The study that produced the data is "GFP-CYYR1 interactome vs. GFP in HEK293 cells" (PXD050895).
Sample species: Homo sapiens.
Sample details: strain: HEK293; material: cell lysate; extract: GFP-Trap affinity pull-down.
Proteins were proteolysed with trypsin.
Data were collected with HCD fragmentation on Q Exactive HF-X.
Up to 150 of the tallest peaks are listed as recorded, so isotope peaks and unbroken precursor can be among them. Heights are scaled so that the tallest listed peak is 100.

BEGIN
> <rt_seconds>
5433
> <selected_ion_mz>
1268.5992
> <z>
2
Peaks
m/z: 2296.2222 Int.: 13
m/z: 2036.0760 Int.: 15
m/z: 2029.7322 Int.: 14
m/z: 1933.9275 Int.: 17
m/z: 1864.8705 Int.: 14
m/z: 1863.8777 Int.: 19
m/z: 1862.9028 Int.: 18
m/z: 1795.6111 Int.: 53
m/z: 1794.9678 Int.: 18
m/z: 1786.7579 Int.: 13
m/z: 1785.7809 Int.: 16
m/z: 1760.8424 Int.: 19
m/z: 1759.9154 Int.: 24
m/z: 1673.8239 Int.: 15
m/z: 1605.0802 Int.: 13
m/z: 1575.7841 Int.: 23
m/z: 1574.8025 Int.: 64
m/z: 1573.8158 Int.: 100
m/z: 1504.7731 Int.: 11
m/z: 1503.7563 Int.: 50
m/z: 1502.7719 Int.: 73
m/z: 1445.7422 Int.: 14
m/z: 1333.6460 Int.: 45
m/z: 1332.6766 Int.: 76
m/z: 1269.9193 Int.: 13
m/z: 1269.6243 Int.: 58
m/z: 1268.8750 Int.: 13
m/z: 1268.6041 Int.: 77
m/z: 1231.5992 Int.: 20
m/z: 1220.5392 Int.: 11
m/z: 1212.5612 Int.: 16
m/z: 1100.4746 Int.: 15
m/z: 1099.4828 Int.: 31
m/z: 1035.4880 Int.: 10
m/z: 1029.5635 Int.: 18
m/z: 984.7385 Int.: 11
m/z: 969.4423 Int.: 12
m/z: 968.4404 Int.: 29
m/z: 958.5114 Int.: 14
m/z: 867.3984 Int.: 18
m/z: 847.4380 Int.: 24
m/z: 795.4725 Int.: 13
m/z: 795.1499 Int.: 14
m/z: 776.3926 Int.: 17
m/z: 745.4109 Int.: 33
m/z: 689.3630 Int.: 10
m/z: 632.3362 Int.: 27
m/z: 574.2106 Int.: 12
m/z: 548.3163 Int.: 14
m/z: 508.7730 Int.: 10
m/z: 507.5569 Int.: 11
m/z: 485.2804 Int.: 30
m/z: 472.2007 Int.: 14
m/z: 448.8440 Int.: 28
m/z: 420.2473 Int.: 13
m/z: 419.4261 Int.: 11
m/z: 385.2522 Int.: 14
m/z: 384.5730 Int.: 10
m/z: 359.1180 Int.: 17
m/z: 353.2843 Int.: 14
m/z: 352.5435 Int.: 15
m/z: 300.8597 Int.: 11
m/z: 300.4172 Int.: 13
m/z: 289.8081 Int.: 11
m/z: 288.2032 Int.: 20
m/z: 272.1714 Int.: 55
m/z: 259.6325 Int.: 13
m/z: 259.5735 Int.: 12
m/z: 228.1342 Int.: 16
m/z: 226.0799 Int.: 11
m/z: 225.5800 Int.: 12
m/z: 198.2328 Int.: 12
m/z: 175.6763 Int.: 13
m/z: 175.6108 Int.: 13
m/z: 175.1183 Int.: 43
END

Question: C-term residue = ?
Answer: Arginine, written R.

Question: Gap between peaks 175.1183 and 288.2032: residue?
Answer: A residue mass of 113.0841, that of leucine or isoleucine (L/I), matches the observed gap of 113.0849.

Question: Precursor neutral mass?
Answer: 2535.184 Da, obtained as 2 × (m/z − 1.00728).

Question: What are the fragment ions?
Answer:
175.1183	y1+ +R
288.2032	y2+ +L
632.3362	y5+ +TNE
745.4109	y6+ +L
958.5114	y8+ +NV
1029.5635	y9+ +A
1231.5992	y11+ +SD
1332.6766	y12+ +T
1445.7422	y13+ +I
1502.7719	y14+ +G
1573.8158	y15+ +A
1759.9154	y17+ +SV
1862.9028	y18+ +C
1933.9275	y19+ +A
228.1342	b2+ +LN
472.2007	b4+ +ED
1268.6041	prec++
359.1180	int NED

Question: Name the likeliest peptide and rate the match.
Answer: {"LNEDMACSVAGITSDANVLTNELR": 0.99}

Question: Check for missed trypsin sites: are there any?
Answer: No site was missed.